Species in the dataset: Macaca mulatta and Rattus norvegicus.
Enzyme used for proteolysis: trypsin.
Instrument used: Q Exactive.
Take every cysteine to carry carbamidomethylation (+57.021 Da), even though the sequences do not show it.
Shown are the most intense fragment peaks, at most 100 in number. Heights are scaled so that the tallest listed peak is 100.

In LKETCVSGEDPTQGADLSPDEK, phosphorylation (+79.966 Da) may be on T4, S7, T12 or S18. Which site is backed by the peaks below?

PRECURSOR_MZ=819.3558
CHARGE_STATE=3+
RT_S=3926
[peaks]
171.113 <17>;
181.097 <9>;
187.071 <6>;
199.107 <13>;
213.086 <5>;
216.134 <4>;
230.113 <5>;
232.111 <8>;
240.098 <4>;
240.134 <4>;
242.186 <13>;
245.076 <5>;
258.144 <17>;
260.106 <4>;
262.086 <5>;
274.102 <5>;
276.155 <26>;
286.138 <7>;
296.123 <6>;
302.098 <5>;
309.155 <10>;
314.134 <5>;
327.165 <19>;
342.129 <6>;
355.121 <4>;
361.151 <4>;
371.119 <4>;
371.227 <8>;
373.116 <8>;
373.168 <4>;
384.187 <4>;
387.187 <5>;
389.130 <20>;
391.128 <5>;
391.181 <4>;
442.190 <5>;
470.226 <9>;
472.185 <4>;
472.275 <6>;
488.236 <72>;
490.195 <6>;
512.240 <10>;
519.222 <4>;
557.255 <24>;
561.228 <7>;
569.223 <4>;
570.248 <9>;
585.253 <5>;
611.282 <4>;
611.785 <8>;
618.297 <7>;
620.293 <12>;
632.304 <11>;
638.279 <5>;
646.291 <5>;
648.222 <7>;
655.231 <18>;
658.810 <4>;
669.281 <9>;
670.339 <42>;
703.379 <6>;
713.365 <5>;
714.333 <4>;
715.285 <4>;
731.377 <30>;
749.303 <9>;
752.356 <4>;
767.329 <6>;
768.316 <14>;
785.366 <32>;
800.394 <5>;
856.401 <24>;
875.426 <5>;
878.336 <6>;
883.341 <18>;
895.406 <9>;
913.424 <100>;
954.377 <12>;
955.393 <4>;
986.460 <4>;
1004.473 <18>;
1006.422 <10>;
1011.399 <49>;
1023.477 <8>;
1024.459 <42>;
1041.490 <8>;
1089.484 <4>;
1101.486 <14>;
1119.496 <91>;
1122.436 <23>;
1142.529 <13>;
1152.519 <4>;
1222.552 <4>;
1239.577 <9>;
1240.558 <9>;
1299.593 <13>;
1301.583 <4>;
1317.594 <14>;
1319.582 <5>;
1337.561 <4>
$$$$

The ions y5 at 655.231, y7 at 883.341 and y9 at 1011.399 fit S18 and not T12. Agreement with y5 at 655.231, y9 at 1011.399 and b10 at 1119.496 is found for S18 but not for S7. Looking at b6 at 731.377, y9 at 1011.399 and b10 at 1119.496, the match is with S18, not with T4. The modification is on S18: LKETCVSGEDPTQGADLS(+79.97)PDEK.

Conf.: almost certain, 99%
Fragment ions: 913.424 y9-H3PO4, 1119.496 b10, 488.236 y4, 1011.399 y9, 670.339 y6-H3PO4, 785.366 y7-H3PO4, 731.377 b6, 276.155 y2, 856.401 y8-H3PO4, 557.255 y5-H3PO4, 1122.436 y10-NH3, 389.130 SGED internal, 327.165 PTQ internal, 655.231 y5, 883.341 y7, 1004.473 b9, 258.144 y2-H2O, 171.113 PT-CO internal, 1317.594 b12, 768.316 y6, 1101.486 b10-H2O, 1299.593 b12-H2O, 199.107 PT internal, 242.186 b2, 1142.529 y11-H3PO4, 620.293 y12-H3PO4 2+, 954.377 y8, 632.304 b5, 309.155 PTQ-H2O internal, 470.226 y4-H2O, 570.248 PTQGAD internal, 669.281 y12 2+, 1239.577 y12-H3PO4, 181.097 PT-H2O internal, 373.116 ETC-H2O internal, 1041.490 y10-H3PO4, 371.227 b3, 232.111 CV-CO internal, 561.228 y10-H2O 2+, 296.123 DPT-H2O internal, 187.071 GE internal, 342.129 EDP internal, 703.379 a6, 490.195 ETCV internal, 472.275 b4, 875.426 b8, 391.128 ETC internal, 274.102 SGE internal, 314.134 DPT internal, 230.113 TQ internal, 302.098 GED internal, 213.086 DP internal, 800.394 b7-H2O, 713.365 b6-H2O, 442.190 DPTQ internal, 245.076 ED internal, 262.086 TC internal, 361.151 TCV internal, 384.187 PTQG internal, 1337.561 y12, 260.106 CV internal, 391.181 y3, 373.168 y3-H2O, 519.222 KETC internal, 986.460 b9-H2O